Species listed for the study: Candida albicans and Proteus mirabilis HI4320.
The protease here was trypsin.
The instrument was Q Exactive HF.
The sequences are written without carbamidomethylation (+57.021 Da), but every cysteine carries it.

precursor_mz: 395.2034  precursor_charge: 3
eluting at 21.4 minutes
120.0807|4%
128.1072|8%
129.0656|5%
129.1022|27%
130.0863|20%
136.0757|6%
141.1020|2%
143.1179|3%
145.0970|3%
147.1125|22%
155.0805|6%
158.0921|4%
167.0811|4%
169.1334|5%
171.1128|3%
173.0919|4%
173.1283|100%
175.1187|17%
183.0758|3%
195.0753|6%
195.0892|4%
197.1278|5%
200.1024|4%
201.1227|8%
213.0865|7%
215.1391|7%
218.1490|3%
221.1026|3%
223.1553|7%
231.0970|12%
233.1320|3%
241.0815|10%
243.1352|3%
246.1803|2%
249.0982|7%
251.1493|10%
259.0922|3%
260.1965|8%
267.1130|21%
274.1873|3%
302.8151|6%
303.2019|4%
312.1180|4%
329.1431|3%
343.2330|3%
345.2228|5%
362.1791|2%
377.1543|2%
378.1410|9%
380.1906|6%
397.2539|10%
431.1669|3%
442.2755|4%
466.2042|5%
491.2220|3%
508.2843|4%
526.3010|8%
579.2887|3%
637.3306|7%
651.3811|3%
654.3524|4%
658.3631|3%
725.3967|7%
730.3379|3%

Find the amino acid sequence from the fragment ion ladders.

For precursor m/z 395.2034 and charge 3+: neutral mass 1182.588 Da.

y ladder, read from the C-terminal end, beginning with water plus a proton (19.018):
y1 147.1125: +128.0947 = K
y2 260.1965: +113.0840 = L/I
y3 397.2539: +137.0574 = H
y4 526.3010: +129.0471 = E
y5 654.3524: +128.0514 = Q
y6 725.3967: +71.0443 = A
Between the last y ion and the whole peptide (MH+): 458.20 = an unread stretch

The steps fix [458.20 Da]AQEHLK, where a mass stands for residues that they leave open. Mass does not tell L from I, so L stands for either.

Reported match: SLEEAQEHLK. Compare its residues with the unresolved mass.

458.20: SLEE, 458.201 by calculation
Whole peptide: calculated 1182.588 Da, measured 1182.588.

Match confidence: near certain
Annotation: 147.1125 [y1+ +K], 260.1965 [y2+ +L], 397.2539 [y3+ +H], 526.3010 [y4+ +E], 654.3524 [y5+ +Q], 725.3967 [y6+ +A], 201.1227 [b2+ +SL], 129.1022 [y1-H2O+], 130.0863 [y1-NH3+], 508.2843 [y4-H2O+], 637.3306 [y5-NH3+], 173.1283 [a2+], 329.1431 [internal EAQ], 362.1791 [internal EHL-H2O], 380.1906 [internal EHL], 466.2042 [internal AQEH]